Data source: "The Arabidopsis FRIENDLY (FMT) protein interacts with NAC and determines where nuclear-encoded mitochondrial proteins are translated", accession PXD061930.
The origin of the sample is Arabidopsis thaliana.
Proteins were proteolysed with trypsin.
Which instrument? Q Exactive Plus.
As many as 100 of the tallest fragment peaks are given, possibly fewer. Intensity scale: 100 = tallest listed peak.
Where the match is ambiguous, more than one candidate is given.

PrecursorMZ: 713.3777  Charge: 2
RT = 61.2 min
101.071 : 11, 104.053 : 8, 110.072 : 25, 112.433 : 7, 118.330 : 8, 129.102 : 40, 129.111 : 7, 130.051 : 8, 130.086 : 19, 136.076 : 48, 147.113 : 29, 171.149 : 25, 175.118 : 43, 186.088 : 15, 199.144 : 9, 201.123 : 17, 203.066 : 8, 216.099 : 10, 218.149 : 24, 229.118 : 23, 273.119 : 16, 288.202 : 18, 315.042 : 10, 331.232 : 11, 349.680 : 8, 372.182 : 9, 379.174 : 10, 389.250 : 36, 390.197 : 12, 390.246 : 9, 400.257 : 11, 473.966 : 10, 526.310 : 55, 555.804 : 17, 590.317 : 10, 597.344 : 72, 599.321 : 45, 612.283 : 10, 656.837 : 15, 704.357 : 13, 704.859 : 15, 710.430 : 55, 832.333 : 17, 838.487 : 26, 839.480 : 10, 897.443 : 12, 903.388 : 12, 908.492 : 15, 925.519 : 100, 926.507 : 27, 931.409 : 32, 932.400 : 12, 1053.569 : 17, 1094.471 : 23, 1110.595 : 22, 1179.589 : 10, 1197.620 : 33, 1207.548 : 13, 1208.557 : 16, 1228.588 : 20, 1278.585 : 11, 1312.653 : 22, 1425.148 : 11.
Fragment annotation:
| m/z | ion |
|---|---|
| 101.07 | imm(Q) |
| 110.07 | imm(H) |
| 175.12 | y1 |
| 186.09 | int. GQ |
| 201.12 | a2 |
| 203.07 | int. DS |
| 216.10 | int. QS |
| 229.12 | b2 |
| 273.12 | int. SGQ |
| 288.20 | y2 |
| 389.25 | y3 |
| 526.31 | y4 |
| 555.80 | y10^2 |
| 590.32 | y11-H2O^2 |
| 597.34 | y5 |
| 599.32 | y11^2 |
| 656.84 | y12^2 |
| 704.86 | parent-NH3^2 |
| 710.43 | y6 |
| 838.49 | y7 |
| 908.49 | y8-NH3 |
| 925.52 | y8 |
| 1053.57 | y9 |
| 1110.60 | y10 |
| 1197.62 | y11 |
| 1312.65 | y12 |
Assignment: IDSGQSQLAHTLR
Est. probability: 99%
Modifications: none; Calculated monoisotopic mass: 1424.7372 Da; Mass error: +2.6 ppm; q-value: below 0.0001; Order taken from the database: none